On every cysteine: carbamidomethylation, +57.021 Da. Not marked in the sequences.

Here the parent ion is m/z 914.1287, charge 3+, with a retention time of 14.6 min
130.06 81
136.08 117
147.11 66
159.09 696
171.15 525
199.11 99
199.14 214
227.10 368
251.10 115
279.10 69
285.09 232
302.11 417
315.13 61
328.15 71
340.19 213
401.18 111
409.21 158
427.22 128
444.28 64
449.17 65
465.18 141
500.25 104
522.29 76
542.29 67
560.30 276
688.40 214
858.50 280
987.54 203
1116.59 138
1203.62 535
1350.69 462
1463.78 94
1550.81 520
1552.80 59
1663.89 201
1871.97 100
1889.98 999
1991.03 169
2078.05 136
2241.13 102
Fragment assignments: 147.11 is y1 | 560.30 is y5 | 688.40 is y6 | 858.50 is y8 | 987.54 is y9 | 1116.59 is y10 | 1203.62 is y11 | 1350.69 is y12 | 1463.78 is y13 | 1550.81 is y14 | 1663.89 is y15 | 1889.98 is y17 | 1991.03 is y18 | 2078.05 is y19 | 2241.13 is y20 | 199.14 is b2 | 500.25 is b4 | 542.29 is y5-H2O | 1871.97 is y17-H2O | 171.15 is a2 | 199.11 is internal-TP | 227.10 is internal-PE | 251.10 is internal-YS | 279.10 is internal-DY | 302.11 is internal-WD | 315.13 is internal-GEQ | 328.15 is internal-TPE | 340.19 is internal-PEI | 401.18 is internal-VWD | 427.22 is internal-PEIS | 465.18 is internal-WDY | 136.08 is immonium Y | 159.09 is immonium W
Candidate sequences: {"VVWDYSTPEISLFSEEGLKGEQVK": "almost certain"}
Modifications: none
Molecular formula: C125H190N28O41
Monoisotopic mass: 2739.3643 Da
Error: -0.0 ppm
Explained intensity: 92%
Neutral mass: 2739.364 Da

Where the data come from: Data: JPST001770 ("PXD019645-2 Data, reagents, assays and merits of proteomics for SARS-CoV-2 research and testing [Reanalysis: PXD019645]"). Digestion enzyme: trypsin. Instrument for these spectra: Orbitrap Fusion Lumos.